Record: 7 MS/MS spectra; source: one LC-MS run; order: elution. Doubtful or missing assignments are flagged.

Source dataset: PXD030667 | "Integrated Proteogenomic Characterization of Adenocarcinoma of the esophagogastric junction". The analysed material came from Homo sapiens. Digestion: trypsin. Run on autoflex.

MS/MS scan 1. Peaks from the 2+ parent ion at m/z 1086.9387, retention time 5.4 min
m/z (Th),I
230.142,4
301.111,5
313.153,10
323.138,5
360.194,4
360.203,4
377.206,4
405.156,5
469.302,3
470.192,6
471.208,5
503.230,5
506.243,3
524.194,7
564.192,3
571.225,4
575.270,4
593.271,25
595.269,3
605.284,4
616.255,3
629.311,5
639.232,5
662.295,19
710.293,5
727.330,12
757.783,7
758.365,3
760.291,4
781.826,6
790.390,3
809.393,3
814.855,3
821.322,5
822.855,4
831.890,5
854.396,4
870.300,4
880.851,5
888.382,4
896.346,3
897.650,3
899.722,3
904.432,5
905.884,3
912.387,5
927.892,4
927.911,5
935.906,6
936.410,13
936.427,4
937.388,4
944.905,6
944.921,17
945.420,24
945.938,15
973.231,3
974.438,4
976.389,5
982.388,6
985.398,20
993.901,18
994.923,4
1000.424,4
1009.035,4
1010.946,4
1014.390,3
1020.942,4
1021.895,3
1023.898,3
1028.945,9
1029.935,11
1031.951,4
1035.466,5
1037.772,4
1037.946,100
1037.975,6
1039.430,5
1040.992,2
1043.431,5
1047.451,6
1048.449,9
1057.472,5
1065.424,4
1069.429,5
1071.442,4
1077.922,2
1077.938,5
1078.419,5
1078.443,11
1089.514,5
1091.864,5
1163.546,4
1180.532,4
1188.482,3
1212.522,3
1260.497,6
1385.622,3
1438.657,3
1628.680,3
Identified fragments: 1037.946 [p-H3PO4 2+], 593.271 [y(5)], 945.420 [y(16)-H3PO4 2+ M+1], 985.398 [y(8)-NH3], 662.295 [y(6)-H3PO4], 993.901 [y(16) 2+], 944.921 [y(16)-H3PO4 2+], 1078.443 [p-H2O 2+ M+1], 1260.497 [y(10)], 831.890 [y(14)-H3PO4 2+], 639.232 [b(6)-NH3], 880.851 [y(14) 2+], 904.432 [y(8)-H3PO4], 1077.938 [p-H2O 2+], 1078.419 [p-NH3 2+], 575.270 [y(5)-H2O], 760.291 [y(6)], 377.206 [y(3)], 888.382 [y(7)], 790.390 [y(7)-H3PO4], 506.243 [y(4)], 896.346 [b(8)-NH3], 1628.680 [y(13)-H2O]
Candidate: GEPENEEKEENKS[Phospho]SEETK (confidence 60%) / GEPENEEKEENKSS[Phospho]EETK (confidence 35%)
The fragments leave the site open.
Source protein: Heterochromatin protein 1-binding protein 3 (HP1BP3, Q5SSJ5)
Residues: 98-115
Protein's organism: Homo sapiens

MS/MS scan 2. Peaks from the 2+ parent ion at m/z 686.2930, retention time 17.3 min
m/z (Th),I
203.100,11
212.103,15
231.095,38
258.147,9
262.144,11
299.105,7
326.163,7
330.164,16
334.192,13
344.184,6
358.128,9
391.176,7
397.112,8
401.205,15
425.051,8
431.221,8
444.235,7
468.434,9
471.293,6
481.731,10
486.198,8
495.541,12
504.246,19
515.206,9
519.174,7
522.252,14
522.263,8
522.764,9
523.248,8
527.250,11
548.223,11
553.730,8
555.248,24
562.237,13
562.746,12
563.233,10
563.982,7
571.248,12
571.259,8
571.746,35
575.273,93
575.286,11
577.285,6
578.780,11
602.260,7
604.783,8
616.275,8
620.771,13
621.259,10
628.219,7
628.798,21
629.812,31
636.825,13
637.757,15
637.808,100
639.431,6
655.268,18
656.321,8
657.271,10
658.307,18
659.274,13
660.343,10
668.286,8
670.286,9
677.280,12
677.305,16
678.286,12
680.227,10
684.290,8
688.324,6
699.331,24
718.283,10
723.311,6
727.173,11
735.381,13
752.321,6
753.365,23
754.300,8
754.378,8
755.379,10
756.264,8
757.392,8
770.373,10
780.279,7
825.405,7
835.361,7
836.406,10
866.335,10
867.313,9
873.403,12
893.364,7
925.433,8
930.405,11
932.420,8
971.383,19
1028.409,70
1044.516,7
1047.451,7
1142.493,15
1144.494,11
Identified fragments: 575.273 [y(5)], 1028.409 [y(9)], 231.095 [b(2)], 699.331 [b(7)-H3PO4], 971.383 [y(8)], 658.307 [y(6)-H3PO4], 401.205 [b(4)], 562.237 [y(10)-H2O 2+], 571.248 [y(10) 2+], 677.280 [p-H2O 2+], 873.403 [y(8)-H3PO4], 203.100 [a(2)], 866.335 [y(7)-H2O], 258.147 [int. LGS], 522.764 [y(10)-H3PO4 2+ M+1], 867.313 [y(7)-NH3], 397.112 [int. SQT[Phospho]], 925.433 [b(9)-H3PO4], 486.198 [y(8) 2+], 522.263 [y(10)-H3PO4 2+], 780.279 [b(7)-NH3], 344.184 [b(3)]
Candidate: TELGSQT[Phospho]PESSR (confidence 90%)
Modified residues: phosphorylation on T7
Elemental formula: C51H87N16O26P
Error: -0.0 ppm
Matched intensity: 31%
Source protein: KAT8 regulatory NSL complex subunit 2 (KANSL2, Q9H9L4)
Residues: 125-136
Protein's organism: Homo sapiens

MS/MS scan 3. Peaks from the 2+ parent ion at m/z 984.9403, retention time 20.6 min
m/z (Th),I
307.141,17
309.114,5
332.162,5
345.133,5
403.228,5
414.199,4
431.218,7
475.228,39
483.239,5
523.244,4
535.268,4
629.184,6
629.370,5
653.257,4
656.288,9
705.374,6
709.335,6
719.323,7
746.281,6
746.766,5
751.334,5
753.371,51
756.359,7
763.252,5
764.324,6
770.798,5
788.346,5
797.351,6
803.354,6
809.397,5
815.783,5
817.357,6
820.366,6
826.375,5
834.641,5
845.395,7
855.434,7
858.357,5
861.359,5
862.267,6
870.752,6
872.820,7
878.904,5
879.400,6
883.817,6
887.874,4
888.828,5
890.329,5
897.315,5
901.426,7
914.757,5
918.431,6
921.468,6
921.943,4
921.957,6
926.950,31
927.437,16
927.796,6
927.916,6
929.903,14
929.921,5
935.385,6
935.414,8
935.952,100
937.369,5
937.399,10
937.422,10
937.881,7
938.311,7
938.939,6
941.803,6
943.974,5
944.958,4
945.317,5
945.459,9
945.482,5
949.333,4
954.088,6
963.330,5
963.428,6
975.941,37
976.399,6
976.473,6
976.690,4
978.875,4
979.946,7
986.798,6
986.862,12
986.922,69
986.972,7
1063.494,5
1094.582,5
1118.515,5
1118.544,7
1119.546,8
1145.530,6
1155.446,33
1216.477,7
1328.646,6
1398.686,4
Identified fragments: 935.952 [p-H3PO4 2+], 475.228 [y(4)], 975.941 [p-H2O 2+], 307.141 [y(2)], 855.434 [b(8)]
Candidate: RGPEVTSQGVQTSS[Phospho]PAC[Carbamidomethyl]K (confidence 25%) / RGPEVT[Phospho]SQGVQTSSPAC[Carbamidomethyl]K (confidence 15%) / RGPEVTS[Phospho]QGVQTSSPAC[Carbamidomethyl]K (confidence 10%) / something unlisted (confidence 50%)
The fragments leave the site open.

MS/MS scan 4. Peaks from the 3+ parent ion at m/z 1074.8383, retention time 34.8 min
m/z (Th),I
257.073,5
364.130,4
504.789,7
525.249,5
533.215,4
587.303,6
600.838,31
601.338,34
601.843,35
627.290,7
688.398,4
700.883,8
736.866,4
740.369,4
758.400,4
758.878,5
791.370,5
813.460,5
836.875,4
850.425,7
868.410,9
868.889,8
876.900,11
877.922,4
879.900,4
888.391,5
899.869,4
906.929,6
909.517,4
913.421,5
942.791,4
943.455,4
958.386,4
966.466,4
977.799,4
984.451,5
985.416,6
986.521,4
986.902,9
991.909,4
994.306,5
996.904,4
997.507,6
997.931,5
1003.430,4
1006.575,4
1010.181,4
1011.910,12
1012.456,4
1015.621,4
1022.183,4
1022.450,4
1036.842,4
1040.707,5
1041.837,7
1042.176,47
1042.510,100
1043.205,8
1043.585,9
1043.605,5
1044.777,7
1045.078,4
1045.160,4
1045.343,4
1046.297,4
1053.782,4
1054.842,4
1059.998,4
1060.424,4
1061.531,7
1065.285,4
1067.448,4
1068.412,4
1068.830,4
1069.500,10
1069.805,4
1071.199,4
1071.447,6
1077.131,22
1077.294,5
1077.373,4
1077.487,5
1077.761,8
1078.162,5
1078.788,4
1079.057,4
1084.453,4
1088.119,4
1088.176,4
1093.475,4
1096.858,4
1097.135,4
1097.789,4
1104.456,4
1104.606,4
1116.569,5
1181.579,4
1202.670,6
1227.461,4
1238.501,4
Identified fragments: 1042.510 [p-H3PO4 3+ M+1], 1042.176 [p-H3PO4 3+], 601.843 [y(11) 2+ M+2], 601.338 [y(11) 2+ M+1], 600.838 [y(11) 2+], 1011.910 [b(18) 2+], 700.883 [y(13) 2+], 1116.569 [y(21) 2+], 525.249 [b(4)], 1068.830 [p-H2O 3+], 1104.456 [b(9)], 758.400 [y(14) 2+], 1059.998 [y(20) 2+], 909.517 [y(8)], 1006.575 [y(9)], 942.791 [y(26) 3+], 1060.424 [b(19) 2+]
Candidate: T[Phospho]KSKGS[Phospho]LEITESQSADAEPPPPPKPDLSR (confidence 25%) / T[Phospho]KS[Phospho]KGSLEITESQSADAEPPPPPKPDLSR (confidence 20%) / T[Phospho]KSKGSLEITESQS[Phospho]ADAEPPPPPKPDLSR (confidence 10%) / T[Phospho]KSKGSLEITES[Phospho]QSADAEPPPPPKPDLSR (confidence 10%) / something unlisted (confidence 35%)
The fragments leave the site open.

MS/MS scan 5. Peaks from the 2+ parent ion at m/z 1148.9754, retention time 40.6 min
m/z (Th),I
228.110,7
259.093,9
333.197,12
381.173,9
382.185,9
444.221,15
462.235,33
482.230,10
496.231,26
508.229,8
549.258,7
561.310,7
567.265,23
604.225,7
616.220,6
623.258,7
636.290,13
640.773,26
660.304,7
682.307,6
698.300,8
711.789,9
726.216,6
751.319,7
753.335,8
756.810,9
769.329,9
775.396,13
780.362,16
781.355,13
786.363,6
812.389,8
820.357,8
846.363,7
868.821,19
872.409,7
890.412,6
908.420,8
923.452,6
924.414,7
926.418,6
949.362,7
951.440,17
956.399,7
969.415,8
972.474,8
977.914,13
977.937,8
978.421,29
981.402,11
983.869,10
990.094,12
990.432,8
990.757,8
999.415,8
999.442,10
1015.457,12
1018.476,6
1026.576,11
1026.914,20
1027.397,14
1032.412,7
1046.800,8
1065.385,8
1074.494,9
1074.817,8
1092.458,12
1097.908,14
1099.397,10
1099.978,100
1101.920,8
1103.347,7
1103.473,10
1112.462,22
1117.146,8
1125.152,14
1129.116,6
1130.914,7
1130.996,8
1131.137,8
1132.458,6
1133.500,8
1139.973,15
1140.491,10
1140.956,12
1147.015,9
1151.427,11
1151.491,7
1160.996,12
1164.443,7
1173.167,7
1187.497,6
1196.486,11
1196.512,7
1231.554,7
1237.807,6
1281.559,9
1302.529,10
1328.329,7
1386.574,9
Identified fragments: 1099.978 [p-H3PO4 2+], 462.235 [y(3)], 978.421 [y(17)-H3PO4 2+ M+1], 496.231 [b(4)], 567.265 [b(5)], 1026.914 [y(17) 2+], 868.821 [b(15) 2+], 1139.973 [p-H2O 2+], 444.221 [y(3)-H2O], 636.290 [b(6)-H2O], 775.396 [y(6)], 977.914 [y(17)-H3PO4 2+], 333.197 [y(2)], 382.185 [b(3)], 769.329 [b(7)], 1133.500 [y(9)], 1065.385 [b(9)], 549.258 [b(5)-H2O], 1164.443 [b(10)], 949.362 [y(16)-H2O 2+], 561.310 [y(4)], 872.409 [y(7)-H2O], 751.319 [b(7)-H2O], 890.412 [y(7)], 1018.476 [y(8)]
Candidate: LMHNASDS[Phospho]EVDQDDVVEWK (confidence 70%) / LMHNAS[Phospho]DSEVDQDDVVEWK (confidence 30%)
The fragments leave the site open.
Source protein: Activity-dependent neuroprotector homeobox protein (ADNP, Q9H2P0)
Residues: 948-966
Protein's organism: Homo sapiens

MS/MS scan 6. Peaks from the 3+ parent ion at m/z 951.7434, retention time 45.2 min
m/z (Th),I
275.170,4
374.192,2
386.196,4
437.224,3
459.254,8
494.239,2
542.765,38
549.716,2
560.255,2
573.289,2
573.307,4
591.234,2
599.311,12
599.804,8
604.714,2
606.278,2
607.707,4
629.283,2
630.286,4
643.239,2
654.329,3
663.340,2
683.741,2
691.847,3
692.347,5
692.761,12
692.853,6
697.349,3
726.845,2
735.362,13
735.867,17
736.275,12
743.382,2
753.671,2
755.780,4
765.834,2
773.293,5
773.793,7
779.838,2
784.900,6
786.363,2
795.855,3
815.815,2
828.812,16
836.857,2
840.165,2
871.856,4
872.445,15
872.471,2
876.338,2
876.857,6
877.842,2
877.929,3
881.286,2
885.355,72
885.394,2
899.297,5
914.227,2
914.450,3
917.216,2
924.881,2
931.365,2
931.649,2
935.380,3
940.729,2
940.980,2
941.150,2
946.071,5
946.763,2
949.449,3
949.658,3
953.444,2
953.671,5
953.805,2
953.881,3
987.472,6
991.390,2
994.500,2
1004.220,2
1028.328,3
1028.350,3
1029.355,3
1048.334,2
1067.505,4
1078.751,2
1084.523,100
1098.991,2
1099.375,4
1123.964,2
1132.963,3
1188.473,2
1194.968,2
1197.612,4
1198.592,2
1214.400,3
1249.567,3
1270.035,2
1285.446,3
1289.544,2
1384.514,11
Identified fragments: 1084.523 [y(11)], 542.765 [y(11) 2+], 735.867 [y(15) 2+ M+1], 872.445 [y(9)], 735.362 [y(15) 2+], 599.311 [y(12) 2+], 1384.514 [b(13)], 459.254 [y(5)], 987.472 [y(10)], 784.900 [y(16) 2+], 692.853 [y(14) 2+ M+2], 692.347 [y(14) 2+ M+1], 899.297 [b(8)], 946.071 [p-NH3 3+], 1067.505 [y(11)-NH3], 1197.612 [y(12)], 275.170 [y(3)], 1099.375 [b(10)], 691.847 [y(14) 2+], 1029.355 [b(9) M+1], 654.329 [y(13)-H2O 2+], 1028.350 [b(9)], 1285.446 [b(12)], 877.929 [y(18) 2+], 1214.400 [b(11)], 726.845 [y(15)-NH3 2+], 881.286 [b(8)-H2O], 1289.544 [y(26)-NH3 2+], 663.340 [y(13) 2+], 494.239 [y(10) 2+]
Candidate: EEGS[Phospho]LSDTEADAVSGQLPDPTTNPSAGK (confidence 50%) / EEGSLS[Phospho]DTEADAVSGQLPDPTTNPSAGK (confidence 45%)
The fragments leave the site open.
Source protein: Leucine-rich repeat-containing protein 47 (LRRC47, Q8N1G4)
Residues: 515-542
Protein's organism: Homo sapiens

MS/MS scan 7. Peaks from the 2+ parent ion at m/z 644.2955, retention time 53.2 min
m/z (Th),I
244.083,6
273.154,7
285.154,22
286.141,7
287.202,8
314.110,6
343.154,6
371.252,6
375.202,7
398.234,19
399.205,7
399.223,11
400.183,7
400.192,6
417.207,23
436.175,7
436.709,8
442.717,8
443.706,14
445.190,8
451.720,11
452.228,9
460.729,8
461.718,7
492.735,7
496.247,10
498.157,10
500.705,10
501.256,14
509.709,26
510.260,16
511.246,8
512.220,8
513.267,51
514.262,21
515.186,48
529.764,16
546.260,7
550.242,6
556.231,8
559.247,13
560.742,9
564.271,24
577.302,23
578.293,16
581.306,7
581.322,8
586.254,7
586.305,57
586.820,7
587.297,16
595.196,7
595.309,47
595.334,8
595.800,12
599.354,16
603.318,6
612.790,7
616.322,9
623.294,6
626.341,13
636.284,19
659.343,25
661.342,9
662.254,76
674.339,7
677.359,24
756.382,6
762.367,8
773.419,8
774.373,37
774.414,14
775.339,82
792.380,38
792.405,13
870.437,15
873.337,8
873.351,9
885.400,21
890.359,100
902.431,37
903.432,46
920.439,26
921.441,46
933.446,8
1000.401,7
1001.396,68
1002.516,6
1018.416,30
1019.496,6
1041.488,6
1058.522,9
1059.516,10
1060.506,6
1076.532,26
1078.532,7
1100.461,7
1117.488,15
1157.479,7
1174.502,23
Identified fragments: 890.359 [y(7)], 775.339 [y(6)], 662.254 [y(5)], 1001.396 [y(8)-NH3], 513.267 [b(5)], 515.186 [y(4)], 595.309 [p-H3PO4 2+], 792.380 [y(7)-H3PO4], 1018.416 [y(8)], 509.709 [y(8) 2+], 920.439 [y(8)-H3PO4], 1076.532 [y(10)-H3PO4], 677.359 [y(6)-H3PO4], 564.271 [y(5)-H3PO4], 417.207 [y(4)-H3PO4], 1174.502 [y(10)], 285.154 [int. GVQ], 398.234 [b(4)], 510.260 [y(9)-H3PO4 2+], 1117.488 [y(9)], 870.437 [b(8)-NH3], 559.247 [y(9) 2+], 626.341 [b(6)], 500.705 [y(8)-H2O 2+], 496.247 [b(5)-NH3], 498.157 [y(4)-NH3], 773.419 [b(7)], 460.729 [y(8)-H3PO4 2+], 873.337 [y(7)-NH3], 1157.479 [y(10)-NH3], 1000.401 [y(8)-H2O], 375.202 [int. LFN], 1100.461 [y(9)-NH3], 400.183 [int. GVQD], 314.110 [y(2)], 756.382 [b(7)-NH3], 550.242 [y(9)-H2O 2+], 1019.496 [y(9)-H3PO4]
Candidate: LGVQDLFNSS[Phospho]K (confidence 90%) / LGVQDLFNS[Phospho]SK (confidence 5%)
The fragments leave the site open.
Modified residues: phosphorylation on S10
Elemental formula: C53H87N14O21P
Error: -11.1 ppm
Matched intensity: 54%
Source protein: Leukocyte elastase inhibitor (SERPINB1, P30740)
Residues: 291-301
Protein's organism: Homo sapiens